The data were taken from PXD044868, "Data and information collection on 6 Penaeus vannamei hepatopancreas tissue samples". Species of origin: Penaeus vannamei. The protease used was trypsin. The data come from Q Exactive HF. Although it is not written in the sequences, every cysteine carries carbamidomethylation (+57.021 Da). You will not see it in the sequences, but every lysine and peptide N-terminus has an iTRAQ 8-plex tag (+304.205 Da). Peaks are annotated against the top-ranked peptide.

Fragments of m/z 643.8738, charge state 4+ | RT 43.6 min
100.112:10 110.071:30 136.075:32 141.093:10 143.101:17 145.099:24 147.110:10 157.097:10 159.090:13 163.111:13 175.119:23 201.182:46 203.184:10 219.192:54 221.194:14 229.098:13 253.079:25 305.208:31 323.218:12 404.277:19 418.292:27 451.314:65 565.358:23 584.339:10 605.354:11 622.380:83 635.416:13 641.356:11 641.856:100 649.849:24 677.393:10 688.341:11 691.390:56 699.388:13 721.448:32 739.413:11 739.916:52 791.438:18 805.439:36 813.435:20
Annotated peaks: 451.314 = y1 +K, 565.358 = y2 +N, 622.380 = y3 +G, 721.448 = y4 +V, 404.277 = b1 +V, 584.339 = b5 2+, 641.856 = b6 2+ +D, 691.390 = b7 2+ +V, 739.916 = b8 2+ +P, 813.435 = b9 2+ +M(ox), 605.354 = y3-NH3, 157.097 = VG internal
Leading candidate: VKDTDDVPM(ox)ILVGNK
Posterior probability: 99%
Modifications: oxidation on M9; Chemical formula: C92[13C]21H194N27[15N]3O34S; Theoretical neutral mass: 2571.4710 Da; Share of listed intensity explained: 46%; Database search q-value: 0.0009; Observed mass: 2571.466 Da